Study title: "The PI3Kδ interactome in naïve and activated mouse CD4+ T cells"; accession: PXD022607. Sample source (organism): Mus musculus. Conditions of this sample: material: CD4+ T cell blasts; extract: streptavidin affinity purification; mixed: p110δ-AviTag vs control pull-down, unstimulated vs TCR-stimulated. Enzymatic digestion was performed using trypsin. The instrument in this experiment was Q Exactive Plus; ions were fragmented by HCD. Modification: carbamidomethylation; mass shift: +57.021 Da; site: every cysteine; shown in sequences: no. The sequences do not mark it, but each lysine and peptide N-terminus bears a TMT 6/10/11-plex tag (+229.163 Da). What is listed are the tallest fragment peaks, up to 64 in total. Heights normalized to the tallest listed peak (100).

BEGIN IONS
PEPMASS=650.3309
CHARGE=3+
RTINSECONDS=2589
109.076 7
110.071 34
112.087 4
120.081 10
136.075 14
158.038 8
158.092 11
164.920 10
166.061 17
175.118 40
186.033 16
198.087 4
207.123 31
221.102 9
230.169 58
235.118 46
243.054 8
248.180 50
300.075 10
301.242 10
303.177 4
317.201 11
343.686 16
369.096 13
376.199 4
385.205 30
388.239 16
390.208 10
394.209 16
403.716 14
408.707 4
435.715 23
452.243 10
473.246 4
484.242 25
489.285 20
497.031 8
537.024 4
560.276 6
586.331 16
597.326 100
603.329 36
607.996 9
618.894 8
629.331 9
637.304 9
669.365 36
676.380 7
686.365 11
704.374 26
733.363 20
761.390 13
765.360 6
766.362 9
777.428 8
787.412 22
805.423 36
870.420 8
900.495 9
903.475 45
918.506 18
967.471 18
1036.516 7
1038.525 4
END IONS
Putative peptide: SATNTTLPHM(ox)LM(ox)SQR
Estimated probability: 99%
Calculated mass: 1947.9709 Da
Error: -0.0 ppm
Explained intensity: 40%
Cleavages seen: 10 of 14
Protein match: Transcriptional repressor p66-beta (Gatad2b, Q8VHR5)
Species: Mus musculus
Measured neutral mass: 1947.971 Da
Order taken from the database: P8-M12
Peaks accounted for:
ion	m/z
y1	175.118
y2	303.177
y3	390.208
b1	317.201
b2	388.239
b3	489.285
b4	603.329
b5	704.374
b6	805.423
b7	918.506
y1-17	158.092
y4-64	473.246
y5-64	586.331
y6-64	733.363
y7-64	870.420
y8-64	967.471
b5-18	686.365
b6-18	787.412
b7-18	900.495
a5	676.380
a6	777.428
immonium H	110.071
immonium R-17	112.087
tag ion	230.169